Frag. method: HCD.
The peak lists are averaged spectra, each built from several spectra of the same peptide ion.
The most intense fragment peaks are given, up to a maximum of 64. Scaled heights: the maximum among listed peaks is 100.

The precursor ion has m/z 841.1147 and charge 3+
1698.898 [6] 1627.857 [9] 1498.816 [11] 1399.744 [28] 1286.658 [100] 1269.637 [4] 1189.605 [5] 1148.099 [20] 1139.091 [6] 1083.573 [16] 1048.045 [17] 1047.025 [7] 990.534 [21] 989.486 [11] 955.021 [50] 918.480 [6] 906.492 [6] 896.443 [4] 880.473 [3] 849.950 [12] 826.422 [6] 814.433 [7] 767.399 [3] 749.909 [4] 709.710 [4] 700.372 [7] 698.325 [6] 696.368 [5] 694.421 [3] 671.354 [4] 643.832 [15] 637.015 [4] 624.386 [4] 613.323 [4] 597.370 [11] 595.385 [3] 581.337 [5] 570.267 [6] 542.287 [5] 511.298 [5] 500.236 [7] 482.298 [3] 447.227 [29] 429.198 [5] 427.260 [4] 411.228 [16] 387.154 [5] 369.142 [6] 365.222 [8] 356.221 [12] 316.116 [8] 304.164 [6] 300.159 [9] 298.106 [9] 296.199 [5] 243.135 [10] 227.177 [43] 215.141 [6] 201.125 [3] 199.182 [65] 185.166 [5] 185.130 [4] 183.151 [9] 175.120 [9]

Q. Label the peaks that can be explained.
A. y_1 (175.120), y_2 (304.164), y_4 (570.267), y_5 (698.325), y_6 (826.422), y_7 (989.486), y_9 (1189.605), y_10 (1286.658), y_10^2 (643.832), y_11 (1399.744), y_11^2 (700.372), y_12 (1498.816), y_12^2 (749.909), y_13 (1627.857), y_13^2 (814.433), y_14 (1698.898), y_14^2 (849.950), y_15^2 (906.492), y_16^2 (955.021), y_17^2 (990.534), y_18^2 (1048.045), y_19^2 (1083.573), y_20^2 (1148.099), b_2 (227.177), b_3 (356.221), b_4 (427.260), b_5 (542.287), b_6 (613.323), y_10-NH3 (1269.637), y_20-H2O^2 (1139.091), a_2 (199.182), int(LA) (185.130), int(SI) (201.125), int(LE-CO) (215.141), int(LE) (243.135), int(EAD-H2O) (298.106), int(AEV) (300.159), int(EAD) (316.116), int(EADA) (387.154), int(PLAE) (411.228), int(LEAD) (429.198)

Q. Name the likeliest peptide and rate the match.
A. LLEADAPLAEVLPSIYKQHEER - 99%

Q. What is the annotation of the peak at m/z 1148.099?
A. m/z 1148.099 is labelled y_20^2, which refers to the last 20 residues (EADAPLAEVLPSIYKQHEER), charge 2+.

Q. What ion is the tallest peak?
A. The m/z 1286.658 peak is y_10, meaning the last 10 residues (PSIYKQHEER), charge 1+.

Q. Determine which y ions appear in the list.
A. y1, y2, y4, y5, y6, y7, y9, y10, y11, y12, y13, y14, y15, y16, y17, y18, y19 and y20.

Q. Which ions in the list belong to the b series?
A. b2, b3, b4, b5 and b6.